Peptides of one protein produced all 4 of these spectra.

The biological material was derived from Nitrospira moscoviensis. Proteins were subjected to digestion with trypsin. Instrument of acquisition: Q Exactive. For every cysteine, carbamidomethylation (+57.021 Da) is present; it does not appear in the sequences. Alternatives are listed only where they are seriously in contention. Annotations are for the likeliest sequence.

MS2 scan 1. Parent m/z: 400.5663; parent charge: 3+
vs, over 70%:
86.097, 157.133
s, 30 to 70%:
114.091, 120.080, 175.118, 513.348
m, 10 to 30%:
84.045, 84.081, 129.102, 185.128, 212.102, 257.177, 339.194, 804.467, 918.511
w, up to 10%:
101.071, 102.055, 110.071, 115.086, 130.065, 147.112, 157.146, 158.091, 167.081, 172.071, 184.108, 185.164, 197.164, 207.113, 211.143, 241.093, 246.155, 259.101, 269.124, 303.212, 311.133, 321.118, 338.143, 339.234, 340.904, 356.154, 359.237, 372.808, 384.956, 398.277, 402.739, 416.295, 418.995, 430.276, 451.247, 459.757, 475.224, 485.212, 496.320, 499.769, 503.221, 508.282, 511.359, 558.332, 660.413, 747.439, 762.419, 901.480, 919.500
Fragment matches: 175.118: y1 +R, 303.212: y2 +K, 416.295: y3 +L, 513.348: y4 +P, 257.177: y4++, 660.413: y5 +F, 747.439: y6 +S, 804.467: y7 +G, 402.739: y7++, 918.511: y8 +N, 459.757: y8++, 508.282: y9++ +P, 339.194: y9+++, 185.128: b2 +AI, 158.091: y1-NH3, 496.320: y4-NH3, 901.480: y8-NH3, 451.247: y8-NH3++, 499.769: y9-NH3++, 157.133: a2, 172.071: int. NG, 184.108: int. PN-CO, 211.143: int. IP, 212.102: int. PN, 241.093: int. NGS-H2O, 259.101: int. NGS, 269.124: int. PNG, 339.234: int. PLK, 356.154: int. PNGS, 503.221: int. PNGSF, 84.081: immonium K-NH3, 86.097: immonium L/I, 120.080: immonium F
Match: AIPNGSFPLKR
Assignment confidence: 99%

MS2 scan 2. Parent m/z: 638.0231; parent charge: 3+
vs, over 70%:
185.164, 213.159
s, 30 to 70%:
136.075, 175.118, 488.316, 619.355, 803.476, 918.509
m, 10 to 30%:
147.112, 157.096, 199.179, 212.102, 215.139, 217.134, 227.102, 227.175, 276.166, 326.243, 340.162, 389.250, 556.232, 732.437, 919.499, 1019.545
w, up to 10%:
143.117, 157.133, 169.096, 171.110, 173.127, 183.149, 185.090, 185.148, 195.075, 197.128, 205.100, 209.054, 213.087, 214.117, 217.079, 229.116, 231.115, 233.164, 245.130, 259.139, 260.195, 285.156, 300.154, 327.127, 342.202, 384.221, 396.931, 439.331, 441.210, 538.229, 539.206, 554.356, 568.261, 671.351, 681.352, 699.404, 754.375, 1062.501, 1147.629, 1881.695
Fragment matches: 175.118: y1 +R, 276.166: y2 +T, 389.250: y3 +L, 488.316: y4 +V, 619.355: y5 +M, 732.437: y6 +L, 803.476: y7 +A, 918.509: y8 +D, 1019.545: y9 +T, 1147.629: y10 +Q, 213.159: b2 +VL, 326.243: b3 +I, 439.331: b4 +I, 554.356: b5 +D, 259.139: y2-NH3, 671.351: y12-NH3++, 185.164: a2, 185.090: int. DP-CO, 197.128: int. LT-H2O, 199.179: int. LI-CO, 212.102: int. PN, 213.087: int. DP, 215.139: int. LT, 217.079: int. TD, 227.175: int. LI, 229.116: int. ID, 231.115: int. MV, 245.130: int. LM, 300.154: int. DAL, 327.127: int. DPN, 340.162: int. PNQ, 342.202: int. IID, 441.210: int. PNQT, 556.232: int. PNQTD
Match: VLIIDPNQTDALMVLTR
Assignment confidence: 99%

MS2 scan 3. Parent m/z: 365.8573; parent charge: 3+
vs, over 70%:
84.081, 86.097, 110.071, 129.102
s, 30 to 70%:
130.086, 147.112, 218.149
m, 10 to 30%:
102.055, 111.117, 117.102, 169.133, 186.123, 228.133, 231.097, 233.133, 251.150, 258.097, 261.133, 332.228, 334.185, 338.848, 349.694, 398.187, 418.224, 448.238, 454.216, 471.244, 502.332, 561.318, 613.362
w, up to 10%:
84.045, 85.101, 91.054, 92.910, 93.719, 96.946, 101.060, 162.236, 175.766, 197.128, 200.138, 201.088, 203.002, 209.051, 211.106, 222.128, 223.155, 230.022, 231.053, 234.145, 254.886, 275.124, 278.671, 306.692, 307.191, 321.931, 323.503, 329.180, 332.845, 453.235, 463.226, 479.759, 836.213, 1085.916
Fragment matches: 147.112: y1 +K, 218.149: y2 +A, 448.238: y4 +TE, 561.318: y5 +L, 349.694: y6++ +H, 418.224: y7++ +H, 398.187: b3 +M[Oxidation]LH, 129.102: y1-H2O, 130.086: y1-NH3, 200.138: y2-H2O, 329.180: y3-H2O, 197.128: b2-CH4SO, 334.185: b3-CH4SO, 471.244: b4-CH4SO, 233.133: a2, 84.045: immonium E-H2O, 84.081: immonium K-NH3, 86.097: immonium L/I, 102.055: immonium E, 110.071: immonium H
Match: M[Oxidation]LHHLTEAK
Assignment confidence: 99%

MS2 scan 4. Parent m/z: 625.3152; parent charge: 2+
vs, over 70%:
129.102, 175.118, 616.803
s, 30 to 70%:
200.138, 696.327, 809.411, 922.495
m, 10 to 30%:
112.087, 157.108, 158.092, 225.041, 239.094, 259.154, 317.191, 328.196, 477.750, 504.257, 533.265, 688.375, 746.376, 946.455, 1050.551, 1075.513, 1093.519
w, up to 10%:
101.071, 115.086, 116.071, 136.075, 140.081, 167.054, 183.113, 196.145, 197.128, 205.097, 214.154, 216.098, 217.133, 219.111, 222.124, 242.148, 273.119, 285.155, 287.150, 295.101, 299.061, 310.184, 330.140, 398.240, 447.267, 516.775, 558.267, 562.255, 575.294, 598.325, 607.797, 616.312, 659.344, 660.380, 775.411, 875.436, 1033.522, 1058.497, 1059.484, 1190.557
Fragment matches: 175.118: y1 +R, 562.255: y5, 746.376: y7 +AI, 946.455: y9 +AE, 1093.519: y10 +F, 504.257: b4, 575.294: b5 +A, 688.375: b6 +I, 775.411: b7 +S, 1075.513: b10 +QGD, 157.108: y1-H2O, 158.092: y1-NH3, 273.119: y2-NH3, 330.140: y3-NH3, 287.150: b2-NH3, 558.267: b5-NH3, 1058.497: b10-NH3, 660.380: a6, 616.312: parent-H2O++, 616.803: parent-NH3++, 101.071: immonium Q, 112.087: immonium R-NH3
Match: RFAEAISQGDR
Assignment confidence: 99%
Probable second peptide in the scan: AKQLLYSEAAR [z=2] - 200.138: b2, 317.191: y3, 328.196: b3, 533.265: y5, 696.327: y6, 809.411: y7, 922.495: y8, 1050.551: y9

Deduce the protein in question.
Uncharacterized protein (NITMOv2_4591, A0A0K2GJ39).

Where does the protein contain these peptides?
RFAEAISQGDR (51-61), AIPNGSFPLKR (164-174), VLIIDPNQTDALMVLTR (312-328), MLHHLTEAK (514-522).

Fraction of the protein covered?
They cover 48 of 566 residues (8%).